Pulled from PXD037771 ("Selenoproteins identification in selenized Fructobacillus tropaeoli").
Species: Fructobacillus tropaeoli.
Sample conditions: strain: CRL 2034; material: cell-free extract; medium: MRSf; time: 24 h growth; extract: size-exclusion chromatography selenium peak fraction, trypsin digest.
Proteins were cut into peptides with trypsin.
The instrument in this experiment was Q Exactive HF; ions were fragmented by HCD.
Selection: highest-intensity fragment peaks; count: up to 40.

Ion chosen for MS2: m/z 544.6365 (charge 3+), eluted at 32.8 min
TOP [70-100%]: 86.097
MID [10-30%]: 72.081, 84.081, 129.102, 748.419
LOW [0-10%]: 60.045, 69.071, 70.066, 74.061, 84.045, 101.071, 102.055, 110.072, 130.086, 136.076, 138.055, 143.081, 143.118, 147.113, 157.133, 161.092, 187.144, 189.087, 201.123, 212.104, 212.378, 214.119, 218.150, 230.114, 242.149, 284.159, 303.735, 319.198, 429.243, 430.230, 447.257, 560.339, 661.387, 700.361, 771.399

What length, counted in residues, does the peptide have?
Number of residues: 16.

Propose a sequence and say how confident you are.
VKADQSAALSTIQTAK
Estimated confidence: 99%
Alternatives: none

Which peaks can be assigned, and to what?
{"immonium S": 60.045, "immonium V": 72.081, "y(1)^2": 74.061, "immonium Q-NH3": 84.045, "immonium K-NH3": 84.081, "immonium L/I": 86.097, "immonium Q": 101.071, "y(1)-H2O": 129.102, "y(1)-NH3": 130.086, "AA internal": 143.081, "y(1)": 147.113, "ST-CO internal": 161.092, "ST internal": 189.087, "y(2)-NH3": 201.123, "QT-H2O internal": 212.104, "y(2)": 218.150, "QT internal": 230.114, "IQ internal": 242.149, "y(3)": 319.198, "y(4)-H2O": 429.243, "y(4)-NH3": 430.230, "y(4)": 447.257, "y(5)": 560.339, "y(6)": 661.387, "b(7)": 700.361, "y(7)": 748.419, "b(8)": 771.399}